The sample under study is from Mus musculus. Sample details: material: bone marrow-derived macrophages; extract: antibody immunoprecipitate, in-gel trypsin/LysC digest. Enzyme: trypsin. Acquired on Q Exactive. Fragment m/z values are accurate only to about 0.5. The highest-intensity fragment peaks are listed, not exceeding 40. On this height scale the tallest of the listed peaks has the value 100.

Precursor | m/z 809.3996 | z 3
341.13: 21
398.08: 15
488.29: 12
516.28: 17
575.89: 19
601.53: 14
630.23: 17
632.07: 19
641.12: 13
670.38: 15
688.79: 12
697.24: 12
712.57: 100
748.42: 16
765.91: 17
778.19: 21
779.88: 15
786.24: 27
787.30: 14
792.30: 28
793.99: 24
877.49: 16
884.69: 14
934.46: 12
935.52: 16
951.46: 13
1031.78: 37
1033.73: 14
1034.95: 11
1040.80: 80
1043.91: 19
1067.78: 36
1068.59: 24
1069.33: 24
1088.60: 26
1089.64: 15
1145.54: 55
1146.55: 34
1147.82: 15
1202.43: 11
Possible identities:
* EC(cam)PPC(cam)AAPD(cam)LLGGPSVFIFPPK (prob. 0.40)
* (cam)-EC(cam)PPC(cam)AAPDLLGGPSVFIFPPK (prob. 0.10)
* E(cam)C(cam)PPC(cam)AAPDLLGGPSVFIFPPK (prob. 0.10)
These differ only in where the modification sits.
Neutral mass: 2425.177 Da
Peak annotations (top candidate):
341.13: 21 (y3)
398.08: 15 (?)
488.29: 12 (y4)
516.28: 17 (y9²⁺)
575.89: 19 (?)
601.53: 14 (?)
630.23: 17 (y12²⁺)
632.07: 19 (?)
641.12: 13 (b11²⁺)
670.38: 15 (?)
688.79: 12 (?)
697.24: 12 (b6-H2O)
712.57: 100 (?)
748.42: 16 (y6)
765.91: 17 (?)
778.19: 21 (?)
779.88: 15 (?)
786.24: 27 (b7)
787.30: 14 (b7 M+1)
792.30: 28 (?)
793.99: 24 (?)
877.49: 16 (?)
884.69: 14 (?)
934.46: 12 (y8)
935.52: 16 (?)
951.46: 13 (?)
1031.78: 37 (y9)
1033.73: 14 (?)
1034.95: 11 (?)
1040.80: 80 (?)
1043.91: 19 (?)
1067.78: 36 (?)
1068.59: 24 (?)
1069.33: 24 (y20²⁺)
1088.60: 26 (y10)
1089.64: 15 (y10 M+1)
1145.54: 55 (y11)
1146.55: 34 (y11 M+1)
1147.82: 15 (?)
1202.43: 11 (?)